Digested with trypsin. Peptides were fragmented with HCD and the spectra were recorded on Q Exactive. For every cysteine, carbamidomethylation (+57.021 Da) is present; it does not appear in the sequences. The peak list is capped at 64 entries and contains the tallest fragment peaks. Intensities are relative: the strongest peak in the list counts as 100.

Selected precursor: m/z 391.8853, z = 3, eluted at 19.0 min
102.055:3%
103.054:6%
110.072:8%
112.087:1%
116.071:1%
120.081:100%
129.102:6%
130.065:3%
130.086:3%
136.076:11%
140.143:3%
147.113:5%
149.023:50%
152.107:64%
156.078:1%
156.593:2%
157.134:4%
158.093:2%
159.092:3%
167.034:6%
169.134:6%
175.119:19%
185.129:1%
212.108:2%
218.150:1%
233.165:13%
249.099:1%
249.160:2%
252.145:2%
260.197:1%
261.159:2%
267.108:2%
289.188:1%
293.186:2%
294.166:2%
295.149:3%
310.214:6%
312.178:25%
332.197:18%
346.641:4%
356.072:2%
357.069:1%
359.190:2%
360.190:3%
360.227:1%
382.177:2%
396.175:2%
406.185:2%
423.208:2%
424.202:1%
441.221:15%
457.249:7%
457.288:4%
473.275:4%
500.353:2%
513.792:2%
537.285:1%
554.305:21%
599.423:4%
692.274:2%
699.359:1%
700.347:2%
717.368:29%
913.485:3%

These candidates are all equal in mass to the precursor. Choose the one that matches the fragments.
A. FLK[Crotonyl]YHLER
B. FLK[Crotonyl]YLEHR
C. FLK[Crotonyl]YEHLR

B (FLK[Crotonyl]YLEHR).

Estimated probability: 99%
Explained peaks:
120.081	immonium F
717.368	y(5)
312.178	y(2)
554.305	y(4)
175.119	y(1)
332.197	int(K[Crotonyl]Y-28)
441.221	y(3)
233.165	a(2)
136.076	immonium Y
110.072	immonium H
457.249	y(6)^2+
310.214	int(LK[Crotonyl])
473.275	int(LK[Crotonyl]Y)
913.485	y(6)
102.055	immonium E
360.190	int(K[Crotonyl]Y)
295.149	y(2)-17
423.208	y(3)-18
700.347	y(5)-17
294.166	y(2)-18
156.593	y(2)^2+
158.093	y(1)-17
261.159	b(2)
513.792	y(7)^2+
267.108	int(EH)
212.108	y(3)-18^2+
359.190	y(5)^2+
699.359	y(5)-18
537.285	y(4)-17
112.087	immonium R-17
249.099	int(EH-18)